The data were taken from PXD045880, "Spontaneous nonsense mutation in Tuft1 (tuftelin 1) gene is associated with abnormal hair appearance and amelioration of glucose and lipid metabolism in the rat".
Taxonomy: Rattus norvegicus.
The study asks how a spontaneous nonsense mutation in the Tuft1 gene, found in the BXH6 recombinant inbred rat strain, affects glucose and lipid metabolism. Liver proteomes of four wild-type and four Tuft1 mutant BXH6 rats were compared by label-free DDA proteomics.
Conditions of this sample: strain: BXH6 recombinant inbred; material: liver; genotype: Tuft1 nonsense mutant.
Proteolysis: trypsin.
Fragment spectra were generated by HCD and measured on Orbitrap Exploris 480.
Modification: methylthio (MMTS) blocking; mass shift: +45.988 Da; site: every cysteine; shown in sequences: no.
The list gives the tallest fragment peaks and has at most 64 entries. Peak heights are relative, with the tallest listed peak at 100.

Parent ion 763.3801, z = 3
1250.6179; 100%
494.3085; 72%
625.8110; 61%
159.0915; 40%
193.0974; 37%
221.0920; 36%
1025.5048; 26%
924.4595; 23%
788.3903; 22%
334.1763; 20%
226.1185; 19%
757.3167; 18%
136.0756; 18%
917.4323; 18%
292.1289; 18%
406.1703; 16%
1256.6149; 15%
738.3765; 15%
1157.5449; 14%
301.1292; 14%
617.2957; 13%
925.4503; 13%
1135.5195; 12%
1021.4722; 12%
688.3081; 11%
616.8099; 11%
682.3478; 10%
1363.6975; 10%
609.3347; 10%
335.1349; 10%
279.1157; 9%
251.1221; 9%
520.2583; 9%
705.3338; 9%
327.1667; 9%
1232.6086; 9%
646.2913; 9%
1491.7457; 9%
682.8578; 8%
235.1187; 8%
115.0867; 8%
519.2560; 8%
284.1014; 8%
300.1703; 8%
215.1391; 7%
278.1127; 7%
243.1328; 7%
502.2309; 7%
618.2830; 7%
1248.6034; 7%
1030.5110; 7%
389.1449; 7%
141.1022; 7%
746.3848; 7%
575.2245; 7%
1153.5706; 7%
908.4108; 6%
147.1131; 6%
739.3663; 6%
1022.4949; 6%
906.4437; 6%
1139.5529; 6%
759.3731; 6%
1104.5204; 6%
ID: GYIWNYGALPQTWEDPHLK (99%)
Calculated mass: 2287.1062 Da | Explained intensity: 72% | Backbone bonds with an ion: 13 of 18 | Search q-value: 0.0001 | Protein: inorganic diphosphatase (Ppa2, D4A830) | Protein positions: 132-150 | Taxon: Rattus norvegicus | Precursor neutral mass: 2287.118 Da | Order taken from the database: G1-Y2, N5-Y6, G7-A8, P16-L18
Explained peaks: 147.11 = y1; 494.31 = y4; 609.33 = y5; 738.38 = y6; 924.46 = y7; 1025.50 = y8; 1153.57 = y9; 1250.62 = y10; 625.81 = y10++; 1363.70 = y11; 682.35 = y11++; 1491.75 = y13; 746.38 = y13++; 221.09 = b2; 334.18 = b3; 520.26 = b4; 906.44 = y7-H2O; 1232.61 = y10-H2O; 616.81 = y10-H2O++; 617.30 = y10-NH3++; 1021.47 = b9-NH3; 193.10 = a2; 226.12 = PQ internal; 235.12 = PH internal; 278.11 = NY internal; 292.13 = YGA internal; 300.17 = IW internal; 301.13 = WN internal; 327.17 = PQT internal; 335.13 = NYG internal; 406.17 = NYGA internal; 757.32 = PQTWED internal; 136.08 = imm(Y); 159.09 = imm(W)